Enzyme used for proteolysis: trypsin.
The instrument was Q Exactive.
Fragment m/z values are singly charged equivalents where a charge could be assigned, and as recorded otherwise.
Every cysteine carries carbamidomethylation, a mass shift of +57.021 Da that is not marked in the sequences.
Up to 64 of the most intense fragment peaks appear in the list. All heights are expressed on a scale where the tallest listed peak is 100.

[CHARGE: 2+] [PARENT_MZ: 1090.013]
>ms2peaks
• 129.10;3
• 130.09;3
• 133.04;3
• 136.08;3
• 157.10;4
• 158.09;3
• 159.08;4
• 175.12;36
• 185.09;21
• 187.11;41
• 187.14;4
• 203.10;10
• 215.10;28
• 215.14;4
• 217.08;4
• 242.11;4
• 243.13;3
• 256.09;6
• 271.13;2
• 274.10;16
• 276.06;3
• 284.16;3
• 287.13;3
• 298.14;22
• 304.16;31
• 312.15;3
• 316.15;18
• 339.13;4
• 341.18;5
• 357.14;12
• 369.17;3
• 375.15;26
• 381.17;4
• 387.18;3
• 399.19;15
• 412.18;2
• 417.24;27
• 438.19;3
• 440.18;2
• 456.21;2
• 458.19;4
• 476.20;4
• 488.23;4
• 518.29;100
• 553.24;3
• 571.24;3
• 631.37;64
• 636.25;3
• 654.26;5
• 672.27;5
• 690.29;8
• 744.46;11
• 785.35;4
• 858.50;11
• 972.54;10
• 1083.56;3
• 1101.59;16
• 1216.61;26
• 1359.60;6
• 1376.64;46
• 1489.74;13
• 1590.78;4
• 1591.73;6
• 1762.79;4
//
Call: DVTTGDTLCDENNIITLER, probability 99%
Calculated mass: 2178.0110 Da | Explained intensity: 87% | Order not shown by the fragments: D1-V2, T4-D6
Assigned peaks:
ion	m/z
y1 +R	175.12
y2 +E	304.16
y3 +L	417.24
y4 +T	518.29
y5 +I	631.37
y6 +I	744.46
y7 +N	858.50
y8 +N	972.54
y9 +E	1101.59
y10 +D	1216.61
y11 +C	1376.64
y12 +L	1489.74
y13 +T	1590.78
b2 +DV	215.10
b3 +T	316.15
b7	690.29
y1-NH3	158.09
y2-NH3	287.13
y11-NH3	1359.60
b3-H2O	298.14
b4-H2O	399.19
b5-H2O	456.21
b6-H2O	571.24
b7-H2O	672.27
a2	187.11
int. TG	159.08
int. TT-H2O	185.09
int. TL-CO	187.14
int. TT	203.10
int. TL	215.14
int. DT	217.08
int. LE	243.13
int. TGD-H2O	256.09
int. TGD	274.10
int. CD	276.06
int. TTGD	375.15
int. GDTL	387.18
immonium C(cam)	133.04